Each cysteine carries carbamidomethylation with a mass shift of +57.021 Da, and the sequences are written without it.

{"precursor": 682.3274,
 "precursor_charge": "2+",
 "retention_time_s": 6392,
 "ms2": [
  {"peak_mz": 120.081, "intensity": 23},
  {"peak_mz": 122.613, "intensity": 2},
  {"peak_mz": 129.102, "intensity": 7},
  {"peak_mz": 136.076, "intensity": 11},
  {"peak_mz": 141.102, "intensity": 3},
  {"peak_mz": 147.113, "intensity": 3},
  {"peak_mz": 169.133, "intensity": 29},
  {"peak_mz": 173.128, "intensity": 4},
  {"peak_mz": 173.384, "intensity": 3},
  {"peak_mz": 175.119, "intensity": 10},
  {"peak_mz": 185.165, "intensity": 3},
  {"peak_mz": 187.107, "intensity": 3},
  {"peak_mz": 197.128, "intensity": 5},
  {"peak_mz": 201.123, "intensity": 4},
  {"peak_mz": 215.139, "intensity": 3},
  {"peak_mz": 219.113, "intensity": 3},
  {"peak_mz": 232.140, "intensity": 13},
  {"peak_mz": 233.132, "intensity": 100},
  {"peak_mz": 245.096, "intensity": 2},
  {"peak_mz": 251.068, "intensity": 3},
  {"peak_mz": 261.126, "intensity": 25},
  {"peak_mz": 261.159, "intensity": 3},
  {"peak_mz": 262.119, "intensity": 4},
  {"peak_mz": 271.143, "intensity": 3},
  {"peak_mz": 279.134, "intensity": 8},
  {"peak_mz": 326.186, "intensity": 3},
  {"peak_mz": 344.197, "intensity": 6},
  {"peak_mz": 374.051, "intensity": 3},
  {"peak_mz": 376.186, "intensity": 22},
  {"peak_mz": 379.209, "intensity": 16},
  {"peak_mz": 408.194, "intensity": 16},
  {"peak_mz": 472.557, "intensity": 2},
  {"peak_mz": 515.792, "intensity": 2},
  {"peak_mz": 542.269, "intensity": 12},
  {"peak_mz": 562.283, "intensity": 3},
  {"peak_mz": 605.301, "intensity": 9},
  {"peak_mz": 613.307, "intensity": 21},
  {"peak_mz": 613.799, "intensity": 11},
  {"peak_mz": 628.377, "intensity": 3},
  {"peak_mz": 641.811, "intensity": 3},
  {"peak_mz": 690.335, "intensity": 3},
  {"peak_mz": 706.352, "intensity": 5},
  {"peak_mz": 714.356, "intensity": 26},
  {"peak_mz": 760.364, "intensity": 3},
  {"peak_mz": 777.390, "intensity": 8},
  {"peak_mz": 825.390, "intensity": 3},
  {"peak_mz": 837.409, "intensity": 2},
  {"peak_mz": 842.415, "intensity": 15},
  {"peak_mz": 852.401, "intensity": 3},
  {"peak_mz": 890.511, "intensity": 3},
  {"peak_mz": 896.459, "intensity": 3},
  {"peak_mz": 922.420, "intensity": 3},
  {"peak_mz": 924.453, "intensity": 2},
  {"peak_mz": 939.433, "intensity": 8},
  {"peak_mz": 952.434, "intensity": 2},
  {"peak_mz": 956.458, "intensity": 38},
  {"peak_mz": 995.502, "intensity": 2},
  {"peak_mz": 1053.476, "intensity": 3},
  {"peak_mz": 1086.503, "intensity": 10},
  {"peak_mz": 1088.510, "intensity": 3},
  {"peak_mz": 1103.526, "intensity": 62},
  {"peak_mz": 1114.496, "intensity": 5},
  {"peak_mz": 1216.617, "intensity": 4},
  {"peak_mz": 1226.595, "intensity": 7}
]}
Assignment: M[Oxidation]IFNQTAYFGR
P(correct): 0.99
Mods: oxidation on M1
Elemental formula: C62H90N16O17S
Bond coverage: 10 of 10
Neutral mass: 1362.640 Da
Order taken from the database: none
Peak identities: 175.119 y1 +R, 232.140 y2 +G, 379.209 y3 +F, 542.269 y4 +Y, 613.307 y5 +A, 714.356 y6 +T, 842.415 y7 +Q, 956.458 y8 +N, 1103.526 y9 +F, 1216.617 y10 +I, 261.126 b2 +M[Oxidation]I, 408.194 b3 +F, 825.390 y7-17, 939.433 y8-17, 1086.503 y9-17, 197.128 b2-64, 344.197 b3-64, 1114.496 b9-18, 233.132 a2, 261.159 internal IF, 262.119 internal FN, 120.081 immonium F, 136.076 immonium Y

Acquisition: Digest: trypsin. Mass spectrometer: Orbitrap Fusion. Fragmentation method: HCD.